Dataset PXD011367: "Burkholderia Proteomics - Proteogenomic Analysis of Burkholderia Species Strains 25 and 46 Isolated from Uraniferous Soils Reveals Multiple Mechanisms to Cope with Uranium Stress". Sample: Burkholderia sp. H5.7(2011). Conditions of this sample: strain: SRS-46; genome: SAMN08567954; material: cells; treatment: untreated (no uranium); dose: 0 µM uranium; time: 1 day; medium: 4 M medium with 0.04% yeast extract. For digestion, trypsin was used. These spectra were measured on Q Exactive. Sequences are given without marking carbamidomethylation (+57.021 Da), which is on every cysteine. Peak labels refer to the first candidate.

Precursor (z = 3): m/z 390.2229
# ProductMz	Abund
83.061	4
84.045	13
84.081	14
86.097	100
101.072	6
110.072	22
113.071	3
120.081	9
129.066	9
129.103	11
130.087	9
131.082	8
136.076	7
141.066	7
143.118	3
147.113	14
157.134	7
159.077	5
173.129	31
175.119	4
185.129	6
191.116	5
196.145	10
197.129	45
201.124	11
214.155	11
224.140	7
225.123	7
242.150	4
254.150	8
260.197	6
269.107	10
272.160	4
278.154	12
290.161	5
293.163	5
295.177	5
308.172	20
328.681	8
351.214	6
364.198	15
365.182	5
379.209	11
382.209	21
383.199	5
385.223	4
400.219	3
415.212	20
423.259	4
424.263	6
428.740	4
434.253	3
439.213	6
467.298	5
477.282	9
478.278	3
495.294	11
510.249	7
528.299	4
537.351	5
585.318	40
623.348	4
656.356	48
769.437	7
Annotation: y1 = 147.113; y2 = 278.154; y3 = 415.212; y4 = 528.299; y5 = 585.318; y5²⁺ = 293.163; y6 = 656.356; y6²⁺ = 328.681; y7 = 769.437; y7²⁺ = 385.223; y8²⁺ = 428.740; b2 = 242.150; b4 = 400.219; y1-H2O = 129.103; y1-NH3 = 130.087; b2-H2O = 224.140; b2-NH3 = 225.123; b3-H2O = 295.177; b4-H2O = 382.209; b5-H2O = 495.294; b7-H2O = 623.348; a1 = 101.072; a2 = 214.155; int(AG) = 129.066; int(AS-CO) = 131.082; int(AS-H2O) = 141.066; int(LA-CO) = 157.134; int(AS) = 159.077; int(SL-CO) = 173.129; int(LA) = 185.129; int(SL) = 201.124; int(LAS-H2O) = 254.150; int(HM) = 269.107; int(LAS) = 272.160; int(GLH) = 308.172; int(AGLH) = 379.209; int(GLHM) = 439.213; Imm-Q-NH3 = 84.045; Imm-K-NH3 = 84.081; Imm-L/I = 86.097; Imm-H = 110.072
Match: QLASLAGLHMK [secure]
Mods: none; Chemical formula: C51H89N15O14S; Theoretical neutral mass: 1167.6434 Da; Precursor error: +3.0 ppm; Intensity explained: 76%; Neutral mass: 1167.647 Da